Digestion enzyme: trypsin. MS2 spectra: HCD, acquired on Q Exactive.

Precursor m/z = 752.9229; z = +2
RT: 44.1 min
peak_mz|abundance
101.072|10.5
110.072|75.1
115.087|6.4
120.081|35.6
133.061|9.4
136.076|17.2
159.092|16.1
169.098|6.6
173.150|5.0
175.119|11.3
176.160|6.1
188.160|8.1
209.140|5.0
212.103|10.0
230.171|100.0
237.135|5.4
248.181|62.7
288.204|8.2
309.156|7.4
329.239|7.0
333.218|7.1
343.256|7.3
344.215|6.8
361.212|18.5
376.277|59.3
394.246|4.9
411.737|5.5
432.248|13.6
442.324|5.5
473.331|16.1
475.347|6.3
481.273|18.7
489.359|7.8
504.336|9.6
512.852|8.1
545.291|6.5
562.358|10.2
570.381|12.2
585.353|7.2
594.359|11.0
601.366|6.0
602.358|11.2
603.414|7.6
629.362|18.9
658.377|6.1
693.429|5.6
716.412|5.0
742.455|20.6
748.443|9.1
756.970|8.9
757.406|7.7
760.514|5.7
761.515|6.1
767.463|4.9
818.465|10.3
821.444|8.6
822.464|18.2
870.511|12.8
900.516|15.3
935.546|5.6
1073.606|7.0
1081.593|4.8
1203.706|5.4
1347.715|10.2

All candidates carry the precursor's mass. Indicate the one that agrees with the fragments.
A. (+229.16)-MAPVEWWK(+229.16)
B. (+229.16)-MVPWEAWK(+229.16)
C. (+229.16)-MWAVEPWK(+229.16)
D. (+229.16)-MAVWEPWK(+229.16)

The peptide is (+229.16)-MAPVEWWK(+229.16) (A).

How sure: high
Fragment matches: {"230.17": "cleaved tag", "376.28": "y1", "361.21": "b1", "159.09": "imm(W)", "432.25": "b2", "562.36": "y2", "748.44": "y3", "757.41": "b5", "333.22": "a1", "1073.61": "y6"}